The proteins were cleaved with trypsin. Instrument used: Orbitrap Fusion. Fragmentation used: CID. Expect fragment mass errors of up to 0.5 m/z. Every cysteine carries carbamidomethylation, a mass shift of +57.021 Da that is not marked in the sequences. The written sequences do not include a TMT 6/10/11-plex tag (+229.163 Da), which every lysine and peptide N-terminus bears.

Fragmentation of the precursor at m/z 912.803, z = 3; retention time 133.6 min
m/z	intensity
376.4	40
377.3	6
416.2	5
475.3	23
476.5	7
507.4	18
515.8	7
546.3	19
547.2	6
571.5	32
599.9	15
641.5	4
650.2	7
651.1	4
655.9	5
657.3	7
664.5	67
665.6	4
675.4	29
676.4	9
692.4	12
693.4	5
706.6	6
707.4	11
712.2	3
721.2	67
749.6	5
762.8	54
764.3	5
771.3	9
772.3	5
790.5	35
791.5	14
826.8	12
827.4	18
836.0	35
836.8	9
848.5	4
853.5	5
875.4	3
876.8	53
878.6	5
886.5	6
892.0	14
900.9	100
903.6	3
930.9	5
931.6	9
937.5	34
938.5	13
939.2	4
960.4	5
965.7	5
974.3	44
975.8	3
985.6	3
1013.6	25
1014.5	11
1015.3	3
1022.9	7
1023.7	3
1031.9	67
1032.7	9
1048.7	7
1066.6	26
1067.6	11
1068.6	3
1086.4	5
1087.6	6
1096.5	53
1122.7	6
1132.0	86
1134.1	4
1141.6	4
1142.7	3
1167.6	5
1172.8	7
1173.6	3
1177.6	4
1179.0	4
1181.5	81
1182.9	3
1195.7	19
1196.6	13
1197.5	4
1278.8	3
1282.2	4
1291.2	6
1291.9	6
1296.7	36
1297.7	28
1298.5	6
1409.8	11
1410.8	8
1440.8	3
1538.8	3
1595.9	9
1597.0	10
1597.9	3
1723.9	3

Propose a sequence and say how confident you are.
WFEAIHQGEITEEFDEAVK
Reliability: confident, 99%

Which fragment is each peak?
900.9	b13++
1132.0	b17++
1181.5	b18++
664.5	b9++ or a3
721.2	b10++
1031.9	b15++
974.3	b14++
376.4	y1
1296.7	y9
836.0	b12++
790.5	y5
937.5	y6
571.5	b7++
675.4	y4
1297.7	y9 iso1
1066.6	y7
1013.6	b6
475.3	y2
1195.7	y8
546.3	y3 or b2-NH3
507.4	b6++
599.9	b8++
791.5	y5 iso1
938.5	y6 iso1
1196.6	y8 iso1
692.4	b3
1014.5	b6 iso1
1067.6	y7 iso1
1409.8	y10
1597.0	y12 iso1
1595.9	y12
771.3	b11++
676.4	y4 iso1
1410.8	y10 iso1
657.3	y4-H2O
476.5	y2 iso1
377.3	y1 iso1
693.4	b3 iso1
930.9	y14++
416.2	b1
1141.6	b7
1177.6	y8-H2O
848.5	a5
1538.8	y11
1723.9	y13
1440.8	b10
1142.7	b7 iso1
985.6	a6

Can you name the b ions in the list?
b1, b3, b6, b7, b8, b10, b11, b12, b13, b14, b15, b17 and b18.